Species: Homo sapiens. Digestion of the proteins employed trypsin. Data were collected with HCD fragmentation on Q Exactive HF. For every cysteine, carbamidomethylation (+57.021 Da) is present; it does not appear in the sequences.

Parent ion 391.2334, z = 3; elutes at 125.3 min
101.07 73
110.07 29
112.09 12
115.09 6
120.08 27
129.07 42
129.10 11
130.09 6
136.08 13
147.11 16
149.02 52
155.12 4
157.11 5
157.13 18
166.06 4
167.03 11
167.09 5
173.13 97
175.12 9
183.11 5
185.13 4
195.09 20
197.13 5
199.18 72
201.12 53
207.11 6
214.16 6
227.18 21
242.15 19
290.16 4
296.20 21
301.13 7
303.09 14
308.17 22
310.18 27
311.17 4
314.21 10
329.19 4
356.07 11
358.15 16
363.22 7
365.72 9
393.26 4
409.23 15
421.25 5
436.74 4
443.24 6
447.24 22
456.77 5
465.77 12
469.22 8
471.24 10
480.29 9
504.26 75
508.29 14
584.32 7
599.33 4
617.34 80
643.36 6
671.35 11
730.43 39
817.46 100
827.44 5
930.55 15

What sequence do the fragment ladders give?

The precursor has m/z 391.2334 and charge 3+, which gives a neutral mass of 1170.678 Da.

Beginning at water plus a proton (19.018), read the y ions from the C-terminus:
y1 147.11: +128.09 = K
y2 310.18: +163.07 = Y
y3 447.24: +137.06 = H
y4 504.26: +57.02 = G
y5 617.34: +113.08 = L/I
y6 730.43: +113.09 = L/I
y7 817.46: +87.03 = S
y8 930.55: +113.09 = L/I
Step from the last y ion to MH+: 241.14 = perhaps L/I + Q (order unknown)

Starting from a proton (1.007), the b series reads from the N-terminus:
b(n) 129.07: +128.06 = perhaps Q, or A + G (order unknown)
b(n) 242.15: +113.08 = L/I

Result: [128.06 Da]LLSLLGHYK, incomplete where a mass is shown. Each L may be isoleucine.

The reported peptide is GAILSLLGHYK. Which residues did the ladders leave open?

128.06: GA, 128.059 by calculation
Its calculated mass is 1170.676 Da, and the precursor gives 1170.678.

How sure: near certain
Matched peaks: a2 101.07; imm. H 110.07; b2 129.07; y1-H2O 129.10; y1-NH3 130.09; imm. Y 136.08; y1 147.11; int(AI-CO) 157.13; int(GH-CO) 167.09; int(LS-CO) 173.13; int(LS-H2O) 183.11; int(AI) 185.13; int(GH) 195.09; int(IL-CO) 199.18; int(LS) 201.12; a3 214.16; int(IL) 227.18; b3 242.15; int(ILS-H2O) 296.20; int(HY) 301.13; int(LGH) 308.17; y2 310.18; int(ILS) 314.21; int(GHY) 358.15; y6++ 365.72; y7++ 409.23; int(LLGH) 421.25; y3 447.24; y8-H2O++ 456.77; y8++ 465.77; int(LGHY) 471.24; y4 504.26; y5 617.34; y6 730.43; y7 817.46; y8 930.55